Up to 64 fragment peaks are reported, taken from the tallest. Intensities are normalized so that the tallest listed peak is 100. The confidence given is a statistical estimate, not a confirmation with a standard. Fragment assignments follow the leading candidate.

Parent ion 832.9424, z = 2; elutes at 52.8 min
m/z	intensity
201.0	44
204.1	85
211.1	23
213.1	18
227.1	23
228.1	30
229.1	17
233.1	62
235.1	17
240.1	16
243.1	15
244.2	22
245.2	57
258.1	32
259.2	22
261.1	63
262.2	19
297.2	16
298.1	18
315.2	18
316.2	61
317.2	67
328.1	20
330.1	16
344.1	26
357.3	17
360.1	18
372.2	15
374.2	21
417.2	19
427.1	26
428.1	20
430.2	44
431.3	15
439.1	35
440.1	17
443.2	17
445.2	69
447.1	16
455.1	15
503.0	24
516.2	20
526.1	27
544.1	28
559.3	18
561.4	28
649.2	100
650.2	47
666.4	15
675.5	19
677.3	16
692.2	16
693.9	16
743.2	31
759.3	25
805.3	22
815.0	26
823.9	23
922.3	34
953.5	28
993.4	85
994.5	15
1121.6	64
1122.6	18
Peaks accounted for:
204.1: y2
317.2: y3
430.2: y4
559.3: y5
759.3: y7
922.3: y8
993.4: y9
1121.6: y10
561.4: y10^2
675.5: y12^2
201.0: b2
316.2: b3
445.2: b4
544.1: b5
743.2: b7
298.1: b3-H2O
427.1: b4-H2O
526.1: b5-H2O
417.2: a4
516.2: a5
823.9: prec-H2O^2
431.3: y4 13C
994.5: y9 13C
1122.6: y10 13C
Best hit: SLDEVKAYAEELLGK (99%)
Mods: none
Molecular formula: C74H121N17O26
Theoretical neutral mass: 1663.8669 Da
Matched intensity: 46%
Bond coverage: 11 of 14
Protein match: Succinate--CoA ligase [ADP-forming] subunit beta (sucC, P80886)
Residues: 65-79
Measured neutral mass: 1663.870 Da
Residues whose order the peaks leave open: S1-L2, A9-E10, G14-K15

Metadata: Sample from Bacillus subtilis subsp. subtilis NCIB 3610 = ATCC 6051 = DSM 10. The sample: strain: NCIB 3610; material: pellicle biofilm cells; time: 28 h. The peptides come from proteins digested with trypsin. The technique used to fragment the peptides was HCD. Expect fragment mass errors of up to 0.5 m/z.